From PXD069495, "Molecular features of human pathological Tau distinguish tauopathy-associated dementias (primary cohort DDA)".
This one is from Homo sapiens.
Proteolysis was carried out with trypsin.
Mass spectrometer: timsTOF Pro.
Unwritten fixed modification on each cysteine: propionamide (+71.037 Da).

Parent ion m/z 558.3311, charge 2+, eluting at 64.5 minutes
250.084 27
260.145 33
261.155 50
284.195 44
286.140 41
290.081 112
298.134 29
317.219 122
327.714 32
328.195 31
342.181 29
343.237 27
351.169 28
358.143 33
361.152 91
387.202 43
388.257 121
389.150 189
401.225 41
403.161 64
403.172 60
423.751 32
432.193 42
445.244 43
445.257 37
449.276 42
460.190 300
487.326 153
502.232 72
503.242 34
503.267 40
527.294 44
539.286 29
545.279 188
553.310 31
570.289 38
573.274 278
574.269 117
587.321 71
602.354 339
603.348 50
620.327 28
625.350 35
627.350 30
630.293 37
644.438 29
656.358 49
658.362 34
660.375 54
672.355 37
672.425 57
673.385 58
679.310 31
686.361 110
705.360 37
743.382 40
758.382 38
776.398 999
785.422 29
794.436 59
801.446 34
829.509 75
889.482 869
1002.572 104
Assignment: LLICDVALGK
Assignment confidence: firm
Also possible: none
Modified residues: only the fixed ones
Monoisotopic mass: 1114.6420 Da
Share of listed intensity explained: 59%
Bond coverage: 7 of 9
Protein match: Protein mono-ADP-ribosyltransferase PARP4 (PARP4, Q9UKK3)
Protein positions: 500-509
Precursor neutral mass: 1114.648 Da
Cleavage: one end was not made by the enzyme
Residues the ladder does not order: L8-K10
Interpreted peaks:
317.219,y3
388.257,y4
487.326,y5
602.354,y6
776.398,y7
889.482,y8
445.244,y8²⁺
1002.572,y9
758.382,y7-H2O
284.195,int. VAL
286.140,int. DVA
290.081,int. CD
389.150,int. CDV
401.225,int. LIC
460.190,int. CDVA
502.232,int. ICDV